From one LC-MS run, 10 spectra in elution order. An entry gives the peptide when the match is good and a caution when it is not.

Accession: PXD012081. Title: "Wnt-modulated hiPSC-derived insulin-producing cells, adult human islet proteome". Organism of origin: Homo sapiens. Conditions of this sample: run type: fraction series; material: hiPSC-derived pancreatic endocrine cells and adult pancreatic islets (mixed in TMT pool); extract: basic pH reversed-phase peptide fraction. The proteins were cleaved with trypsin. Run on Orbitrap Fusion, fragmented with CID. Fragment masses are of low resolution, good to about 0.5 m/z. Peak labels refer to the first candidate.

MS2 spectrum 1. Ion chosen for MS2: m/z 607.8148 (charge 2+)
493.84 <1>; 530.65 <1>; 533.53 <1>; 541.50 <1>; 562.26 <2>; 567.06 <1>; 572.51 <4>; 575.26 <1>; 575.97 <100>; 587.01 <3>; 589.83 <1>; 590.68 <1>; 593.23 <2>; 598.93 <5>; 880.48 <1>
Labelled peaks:
598.93 p-H2O²⁺
Interpretation: [TMT6plex]-YQM[Oxidation]VIC[Carbamidomethyl]R (prob. 60%)

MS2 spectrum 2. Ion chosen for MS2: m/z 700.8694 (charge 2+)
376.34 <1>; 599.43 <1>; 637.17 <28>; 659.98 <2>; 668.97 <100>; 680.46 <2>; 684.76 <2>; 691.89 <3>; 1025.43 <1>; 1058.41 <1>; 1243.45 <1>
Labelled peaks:
376.34 y_1
691.89 p-H2O²⁺
1025.43 b_6
Interpretation: [TMT6plex]-M[Oxidation]SM[Oxidation]VWEK[TMT6plex] (prob. 90%)
Backbone bonds with an ion: 1 of 6

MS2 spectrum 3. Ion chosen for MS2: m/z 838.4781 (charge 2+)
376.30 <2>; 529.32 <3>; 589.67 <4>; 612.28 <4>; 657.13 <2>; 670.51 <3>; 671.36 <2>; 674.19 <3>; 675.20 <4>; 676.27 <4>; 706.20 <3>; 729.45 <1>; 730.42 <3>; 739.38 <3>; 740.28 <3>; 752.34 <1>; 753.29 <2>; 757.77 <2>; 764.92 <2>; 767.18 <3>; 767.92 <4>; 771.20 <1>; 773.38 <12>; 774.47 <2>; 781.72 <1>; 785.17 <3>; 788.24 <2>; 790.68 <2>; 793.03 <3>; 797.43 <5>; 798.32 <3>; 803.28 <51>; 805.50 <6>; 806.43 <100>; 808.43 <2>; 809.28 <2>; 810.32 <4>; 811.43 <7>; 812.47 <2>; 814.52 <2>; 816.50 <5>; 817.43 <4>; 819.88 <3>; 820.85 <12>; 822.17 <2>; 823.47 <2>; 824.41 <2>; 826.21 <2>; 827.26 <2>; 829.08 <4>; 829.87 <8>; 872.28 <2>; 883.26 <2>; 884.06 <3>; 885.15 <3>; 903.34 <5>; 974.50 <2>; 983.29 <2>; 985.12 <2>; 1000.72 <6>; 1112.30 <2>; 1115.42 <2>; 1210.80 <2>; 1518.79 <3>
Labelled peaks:
376.30 y_1
773.38 y_5
774.47 y_5 iso1
903.34 b_6
Interpretation: [TMT6plex]-M[Oxidation]ALDQVPSVNK[TMT6plex] (prob. 90%)
Backbone bonds with an ion: 2 of 10

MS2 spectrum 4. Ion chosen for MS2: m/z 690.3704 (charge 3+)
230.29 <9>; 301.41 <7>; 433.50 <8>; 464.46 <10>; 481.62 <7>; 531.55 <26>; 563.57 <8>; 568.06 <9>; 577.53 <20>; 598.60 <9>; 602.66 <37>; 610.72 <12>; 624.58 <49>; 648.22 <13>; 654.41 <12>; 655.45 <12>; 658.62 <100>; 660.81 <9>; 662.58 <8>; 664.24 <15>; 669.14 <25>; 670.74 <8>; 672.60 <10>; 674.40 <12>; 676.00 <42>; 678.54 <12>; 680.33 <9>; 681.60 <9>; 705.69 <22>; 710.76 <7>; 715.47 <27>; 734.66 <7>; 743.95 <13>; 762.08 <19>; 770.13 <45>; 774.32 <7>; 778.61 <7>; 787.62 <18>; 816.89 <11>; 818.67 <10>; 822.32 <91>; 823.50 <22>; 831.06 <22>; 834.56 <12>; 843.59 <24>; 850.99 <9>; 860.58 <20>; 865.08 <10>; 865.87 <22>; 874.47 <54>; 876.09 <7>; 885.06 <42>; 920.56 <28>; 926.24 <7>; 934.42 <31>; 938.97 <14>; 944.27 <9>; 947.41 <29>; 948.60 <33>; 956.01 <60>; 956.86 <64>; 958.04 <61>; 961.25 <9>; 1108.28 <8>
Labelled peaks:
301.41 b_1
531.55 b_3
563.57 y_10²⁺
602.66 b_4
624.58 b_9²⁺
654.41 y_6
715.47 b_5
734.66 y_13²⁺
743.95 b_12²⁺
770.13 y_14²⁺
778.61 b_13-H2O²⁺
787.62 b_13²⁺
822.32 y_8 or b_14-H2O²⁺
831.06 b_14²⁺
834.56 y_15²⁺
843.59 b_6
874.47 b_15²⁺
876.09 y_16-H2O²⁺
885.06 y_16²⁺
Interpretation: [TMT6plex]-ATEALQTFRPAASSSFR (prob. 99%)
Backbone bonds with an ion: 13 of 16

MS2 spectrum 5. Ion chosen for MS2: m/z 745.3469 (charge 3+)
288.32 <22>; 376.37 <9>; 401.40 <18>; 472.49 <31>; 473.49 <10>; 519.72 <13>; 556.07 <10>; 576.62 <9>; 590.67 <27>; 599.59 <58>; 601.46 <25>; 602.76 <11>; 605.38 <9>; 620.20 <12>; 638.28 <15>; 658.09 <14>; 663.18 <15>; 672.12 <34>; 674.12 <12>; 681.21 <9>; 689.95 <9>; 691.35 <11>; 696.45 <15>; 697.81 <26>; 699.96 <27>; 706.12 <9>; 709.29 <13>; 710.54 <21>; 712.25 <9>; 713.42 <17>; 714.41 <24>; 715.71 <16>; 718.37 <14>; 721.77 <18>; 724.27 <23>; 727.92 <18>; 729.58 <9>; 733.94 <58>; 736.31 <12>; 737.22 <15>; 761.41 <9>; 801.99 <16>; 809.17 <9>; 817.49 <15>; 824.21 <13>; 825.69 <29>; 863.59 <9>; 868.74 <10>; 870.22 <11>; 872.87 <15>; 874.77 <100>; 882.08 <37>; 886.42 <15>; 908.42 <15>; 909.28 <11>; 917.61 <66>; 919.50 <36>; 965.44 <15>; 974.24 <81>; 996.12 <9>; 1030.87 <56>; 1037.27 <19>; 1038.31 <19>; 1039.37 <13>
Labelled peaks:
288.32 y_2
376.37 a_2
401.40 y_3
472.49 y_4
473.49 y_4 iso1
556.07 b_9²⁺
599.59 b_10²⁺
601.46 y_5
620.20 y_10²⁺
638.28 b_4
672.12 b_11-H2O²⁺
681.21 b_11²⁺
691.35 b_5-H2O
706.12 y_12²⁺
714.41 y_6
817.49 b_13²⁺
872.87 y_15²⁺ or b_14-H2O²⁺
874.77 y_7
882.08 b_14²⁺
917.61 b_15²⁺
974.24 b_16²⁺
1030.87 b_17²⁺
Interpretation: [TMT6plex]-SSSM[Oxidation]ADGDNSYC[Carbamidomethyl]LEAIIR (prob. 99%)
Backbone bonds with an ion: 12 of 17

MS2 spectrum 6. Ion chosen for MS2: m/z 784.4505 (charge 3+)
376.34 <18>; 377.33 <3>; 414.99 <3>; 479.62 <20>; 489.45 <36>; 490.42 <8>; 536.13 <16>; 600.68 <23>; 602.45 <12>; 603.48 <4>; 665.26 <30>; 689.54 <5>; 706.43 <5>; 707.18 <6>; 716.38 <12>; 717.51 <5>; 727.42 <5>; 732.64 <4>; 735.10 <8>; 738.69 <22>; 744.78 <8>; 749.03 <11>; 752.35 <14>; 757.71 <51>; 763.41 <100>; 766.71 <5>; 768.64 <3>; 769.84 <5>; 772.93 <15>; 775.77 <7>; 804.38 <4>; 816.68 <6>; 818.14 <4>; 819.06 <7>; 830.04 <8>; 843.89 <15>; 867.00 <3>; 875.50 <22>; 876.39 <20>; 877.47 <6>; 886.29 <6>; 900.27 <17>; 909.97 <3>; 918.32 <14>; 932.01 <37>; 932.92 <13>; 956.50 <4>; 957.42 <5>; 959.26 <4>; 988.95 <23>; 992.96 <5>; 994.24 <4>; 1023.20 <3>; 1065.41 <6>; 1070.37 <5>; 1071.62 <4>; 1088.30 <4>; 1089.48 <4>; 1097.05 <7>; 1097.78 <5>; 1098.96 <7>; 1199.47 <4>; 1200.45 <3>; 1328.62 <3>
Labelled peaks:
376.34 y_1
377.33 y_1 iso1
414.99 b_4²⁺
479.62 b_5²⁺
489.45 y_2
490.42 y_2 iso1
536.13 b_6²⁺
600.68 b_7²⁺
602.45 y_3
603.48 y_3 iso1
665.26 b_8²⁺
716.38 y_4
717.51 y_4 iso1
738.69 b_9²⁺
757.71 b_3
875.50 b_11²⁺
932.01 b_12²⁺
988.95 b_13²⁺
Interpretation: [TMT6plex]-K[TMT6plex]AVAEIEEM[Oxidation]C[Carbamidomethyl]NILK[TMT6plex] (prob. 99%)
Backbone bonds with an ion: 11 of 13

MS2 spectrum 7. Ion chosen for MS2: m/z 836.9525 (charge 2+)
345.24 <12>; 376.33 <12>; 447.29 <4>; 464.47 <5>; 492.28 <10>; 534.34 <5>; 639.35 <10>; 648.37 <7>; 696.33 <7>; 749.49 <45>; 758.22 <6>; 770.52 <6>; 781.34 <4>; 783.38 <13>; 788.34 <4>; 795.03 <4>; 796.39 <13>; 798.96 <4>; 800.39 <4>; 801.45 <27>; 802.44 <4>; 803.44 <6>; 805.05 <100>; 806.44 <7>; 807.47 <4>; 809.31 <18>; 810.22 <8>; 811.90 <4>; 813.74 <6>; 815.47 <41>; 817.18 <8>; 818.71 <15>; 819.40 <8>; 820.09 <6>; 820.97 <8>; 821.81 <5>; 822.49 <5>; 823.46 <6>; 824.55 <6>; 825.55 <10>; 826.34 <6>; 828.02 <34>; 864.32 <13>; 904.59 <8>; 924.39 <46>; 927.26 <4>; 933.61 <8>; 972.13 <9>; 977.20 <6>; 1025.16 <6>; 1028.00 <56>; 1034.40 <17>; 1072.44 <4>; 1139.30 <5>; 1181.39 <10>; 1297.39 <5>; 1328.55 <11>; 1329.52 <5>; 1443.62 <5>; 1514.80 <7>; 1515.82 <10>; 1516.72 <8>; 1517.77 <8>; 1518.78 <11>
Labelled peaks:
345.24 b_1
376.33 y_1
447.29 y_2
492.28 b_2
534.34 y_3
639.35 b_3
648.37 y_4
696.33 b_4
749.49 y_5
781.34 a_5
809.31 b_5
810.22 b_5 iso1
828.02 p-H2O²⁺
864.32 y_6
924.39 b_6
1034.40 y_8
1139.30 b_8
1181.39 y_9
1297.39 b_10
1328.55 y_10
1329.52 y_10 iso1
Interpretation: [TMT6plex]-DFFGLDTNSAK[TMT6plex] (prob. 99%)
Backbone bonds with an ion: 10 of 10

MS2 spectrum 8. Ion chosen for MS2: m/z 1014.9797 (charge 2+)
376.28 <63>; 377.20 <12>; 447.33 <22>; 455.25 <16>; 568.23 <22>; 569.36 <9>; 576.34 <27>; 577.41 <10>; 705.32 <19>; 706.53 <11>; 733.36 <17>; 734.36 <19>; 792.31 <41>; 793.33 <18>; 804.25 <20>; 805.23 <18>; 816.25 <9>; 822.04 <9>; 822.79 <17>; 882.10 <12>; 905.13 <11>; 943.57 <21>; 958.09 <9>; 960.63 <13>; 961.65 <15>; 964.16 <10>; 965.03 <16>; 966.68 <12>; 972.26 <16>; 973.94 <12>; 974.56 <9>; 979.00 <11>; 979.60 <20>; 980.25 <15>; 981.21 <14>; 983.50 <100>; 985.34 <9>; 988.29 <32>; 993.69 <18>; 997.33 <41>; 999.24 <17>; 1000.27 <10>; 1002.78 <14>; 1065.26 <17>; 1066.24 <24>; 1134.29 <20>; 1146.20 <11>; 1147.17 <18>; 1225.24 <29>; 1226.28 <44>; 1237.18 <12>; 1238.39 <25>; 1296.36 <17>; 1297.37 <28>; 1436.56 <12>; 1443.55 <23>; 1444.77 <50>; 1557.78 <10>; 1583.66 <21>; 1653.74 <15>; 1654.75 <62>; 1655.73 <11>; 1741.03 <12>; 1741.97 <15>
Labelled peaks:
376.28 y_1
377.20 y_1 iso1
447.33 y_2
455.25 b_4-H2O
568.23 b_5-H2O
569.36 b_5-H2O iso1
576.34 y_3
577.41 y_3 iso1
705.32 y_4
733.36 b_6
792.31 y_5
793.33 y_5 iso1
804.25 b_7
943.57 y_14²⁺
964.16 b_8
1065.26 y_7
1296.36 y_9
1443.55 y_10
1653.74 b_14
Interpretation: [Acetyl]-TLESIM[Oxidation]AC[Carbamidomethyl]C[Carbamidomethyl]LSEEAK[TMT6plex] (prob. 99%)
Backbone bonds with an ion: 10 of 14

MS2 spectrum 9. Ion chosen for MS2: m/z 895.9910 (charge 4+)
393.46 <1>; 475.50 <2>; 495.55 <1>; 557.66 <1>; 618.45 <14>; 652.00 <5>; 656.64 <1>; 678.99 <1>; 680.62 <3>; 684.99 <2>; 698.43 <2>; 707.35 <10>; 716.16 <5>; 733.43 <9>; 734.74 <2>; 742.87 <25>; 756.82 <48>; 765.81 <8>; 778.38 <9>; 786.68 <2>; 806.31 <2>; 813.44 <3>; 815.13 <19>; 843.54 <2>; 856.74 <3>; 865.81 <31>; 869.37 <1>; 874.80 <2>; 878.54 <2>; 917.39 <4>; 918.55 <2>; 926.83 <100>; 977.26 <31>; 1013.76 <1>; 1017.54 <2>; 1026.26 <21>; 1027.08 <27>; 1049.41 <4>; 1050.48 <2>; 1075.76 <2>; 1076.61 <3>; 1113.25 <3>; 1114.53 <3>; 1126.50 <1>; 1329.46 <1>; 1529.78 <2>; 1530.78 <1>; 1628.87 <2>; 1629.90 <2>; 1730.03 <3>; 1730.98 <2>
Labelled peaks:
652.00 y_14³⁺
733.43 b_5
742.87 y_9²⁺
778.38 y_10²⁺
815.13 b_14²⁺
865.81 b_15²⁺
917.39 b_7
918.55 b_7 iso1
926.83 y_13²⁺
977.26 y_14²⁺
1017.54 y_15-H2O²⁺
1027.08 y_15²⁺
1049.41 b_19²⁺
1076.61 y_16²⁺
1529.78 b_13
1530.78 b_13 iso1
1628.87 b_14
1629.90 b_14 iso1
1730.03 b_15
1730.98 b_15 iso1
Interpretation: [TMT6plex]-YGPGEPSPVSETVVTPEAAPEK[TMT6plex]NPVDVK[TMT6plex] (prob. 99%)
Backbone bonds with an ion: 8 of 27

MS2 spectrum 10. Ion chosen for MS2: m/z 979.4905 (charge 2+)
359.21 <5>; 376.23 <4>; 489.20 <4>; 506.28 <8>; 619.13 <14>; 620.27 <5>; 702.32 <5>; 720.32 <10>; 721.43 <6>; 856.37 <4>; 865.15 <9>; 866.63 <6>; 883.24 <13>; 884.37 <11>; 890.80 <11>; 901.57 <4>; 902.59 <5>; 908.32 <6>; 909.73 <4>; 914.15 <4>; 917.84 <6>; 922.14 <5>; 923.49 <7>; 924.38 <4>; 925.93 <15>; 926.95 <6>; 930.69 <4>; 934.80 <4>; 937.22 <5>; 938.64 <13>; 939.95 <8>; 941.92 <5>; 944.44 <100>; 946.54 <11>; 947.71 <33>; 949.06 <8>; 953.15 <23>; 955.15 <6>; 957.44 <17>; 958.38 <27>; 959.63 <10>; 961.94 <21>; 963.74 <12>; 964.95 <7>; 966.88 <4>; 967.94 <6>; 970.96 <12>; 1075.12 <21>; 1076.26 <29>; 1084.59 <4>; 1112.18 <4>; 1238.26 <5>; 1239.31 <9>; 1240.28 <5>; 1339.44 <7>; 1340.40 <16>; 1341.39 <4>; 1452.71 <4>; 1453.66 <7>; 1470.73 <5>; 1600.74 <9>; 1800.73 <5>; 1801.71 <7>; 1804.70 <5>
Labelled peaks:
359.21 b_1
489.20 y_3
506.28 b_2
619.13 b_3
620.27 b_3 iso1
702.32 b_4-H2O
720.32 b_4
721.43 b_4 iso1
865.15 b_5-H2O
883.24 b_5
1075.12 y_8
1238.26 y_9
1239.31 b_8
1240.28 b_8 iso1
1339.44 y_10
1340.40 b_9
1341.39 b_9 iso1
Interpretation: [TMT6plex]-EFLTYPMQTEWQR (prob. 99%)
Backbone bonds with an ion: 8 of 12